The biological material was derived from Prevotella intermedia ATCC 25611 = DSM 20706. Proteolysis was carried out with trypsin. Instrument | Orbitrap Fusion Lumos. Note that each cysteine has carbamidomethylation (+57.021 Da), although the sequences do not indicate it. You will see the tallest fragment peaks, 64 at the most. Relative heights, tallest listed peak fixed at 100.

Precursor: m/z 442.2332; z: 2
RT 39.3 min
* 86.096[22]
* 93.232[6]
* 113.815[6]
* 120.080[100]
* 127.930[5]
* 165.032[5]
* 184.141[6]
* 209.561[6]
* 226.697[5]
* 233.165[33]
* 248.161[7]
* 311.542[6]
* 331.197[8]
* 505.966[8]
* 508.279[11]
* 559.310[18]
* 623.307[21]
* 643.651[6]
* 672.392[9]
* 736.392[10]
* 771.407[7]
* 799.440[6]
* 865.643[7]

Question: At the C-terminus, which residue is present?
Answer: K = lysine.

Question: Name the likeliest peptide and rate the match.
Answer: {"FLDLM[Oxidation]TK": 0.99}

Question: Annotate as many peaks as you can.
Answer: 248.161 (y2) | 508.279 (y4) | 623.307 (y5) | 736.392 (y6) | 331.197 (y3-CH4SO) | 559.310 (y5-CH4SO) | 672.392 (y6-CH4SO) | 233.165 (a2) | 86.096 (immonium L/I) | 120.080 (immonium F)

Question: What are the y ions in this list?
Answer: y2, y4, y5 and y6.

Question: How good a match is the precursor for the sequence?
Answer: Calculation gives m/z 442.2333, hence an error of -0.3 ppm.